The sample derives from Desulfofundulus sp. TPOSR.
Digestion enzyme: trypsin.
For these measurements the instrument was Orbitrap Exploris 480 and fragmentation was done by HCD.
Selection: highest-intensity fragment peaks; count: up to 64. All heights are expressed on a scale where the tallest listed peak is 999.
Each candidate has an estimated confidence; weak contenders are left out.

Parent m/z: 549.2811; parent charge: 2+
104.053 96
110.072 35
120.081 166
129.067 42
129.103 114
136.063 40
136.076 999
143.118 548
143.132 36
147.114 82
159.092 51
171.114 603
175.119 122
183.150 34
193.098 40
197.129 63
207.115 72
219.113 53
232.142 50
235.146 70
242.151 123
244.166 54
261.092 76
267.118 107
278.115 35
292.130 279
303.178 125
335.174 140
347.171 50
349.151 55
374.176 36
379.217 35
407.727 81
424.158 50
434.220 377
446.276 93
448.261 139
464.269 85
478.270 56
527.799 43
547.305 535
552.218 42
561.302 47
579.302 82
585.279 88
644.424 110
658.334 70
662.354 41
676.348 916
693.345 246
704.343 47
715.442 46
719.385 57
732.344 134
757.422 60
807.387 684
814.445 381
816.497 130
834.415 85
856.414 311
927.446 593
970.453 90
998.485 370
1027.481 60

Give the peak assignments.
- y1, 147.11
- y3, 335.17
- y4, 448.26
- y5, 579.30
- y6, 693.35
- y7, 856.41
- y8, 927.45
- y9, 998.49
- b2, 171.11
- b3, 242.15
- y1-H2O, 129.10
- a2, 143.12
- internal YN, 278.12
- internal AYN, 349.15
- imm M, 104.05
- imm Y, 136.08

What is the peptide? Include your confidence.
VAAYNMLGMK - confident

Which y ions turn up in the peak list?
y1, y3, y4, y5, y6, y7, y8 and y9.